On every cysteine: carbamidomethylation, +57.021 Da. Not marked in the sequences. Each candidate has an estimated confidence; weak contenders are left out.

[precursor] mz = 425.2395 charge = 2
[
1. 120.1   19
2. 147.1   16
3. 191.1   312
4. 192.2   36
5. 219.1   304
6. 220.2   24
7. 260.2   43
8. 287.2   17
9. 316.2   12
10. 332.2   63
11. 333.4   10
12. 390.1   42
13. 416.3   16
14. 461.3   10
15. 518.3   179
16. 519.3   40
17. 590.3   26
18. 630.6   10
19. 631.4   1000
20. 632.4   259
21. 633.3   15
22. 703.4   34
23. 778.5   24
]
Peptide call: AFLEEIK (prob. 0.99)
Chemical formula: C40H64N8O12
Calculated mass: 848.4644 Da
Precursor mass error: +0.1 ppm
Intensity explained: 94%
Cleavages seen: 6 of 6
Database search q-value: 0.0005
Protein match: Glutamate--tRNA ligase (gltX, A0A7V9Z9Y7)
Order not fixed by the main ion series: none
Labelled peaks:
y1: 147.1
y2: 260.2
y4: 518.3
y5: 631.4
y6: 778.5
y6++: 390.1
b2: 219.1
b3: 332.2
b4: 461.3
b5: 590.3
b6: 703.4
a2: 191.1
immonium F: 120.1
y4 M+1: 519.3
y5 M+1: 632.4

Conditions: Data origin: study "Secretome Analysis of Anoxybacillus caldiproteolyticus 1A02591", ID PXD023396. The sample analysed here came from Thermaerobacillus caldiproteolyticus. Secreted proteases of a thermophilic deep-sea hydrothermal vent bacterium were surveyed to understand its role in organic nitrogen degradation. The strain was grown in casein medium and the culture supernatant proteome was analysed in a single run. The sample: strain: 1A02591; material: culture supernatant (secretome); medium: casein medium (0.3% casein, 0.2% yeast extract, artificial seawater, pH 7.5); time: 12 h growth at 55°C; extract: TCA/acetone precipitated proteins, trypsin digest; genome: JAEILW000000000. The sample was digested using trypsin. The instrument in this experiment was LTQ Orbitrap Elite; ions were fragmented by CID. Fragment m/z values are accurate only to about 0.5.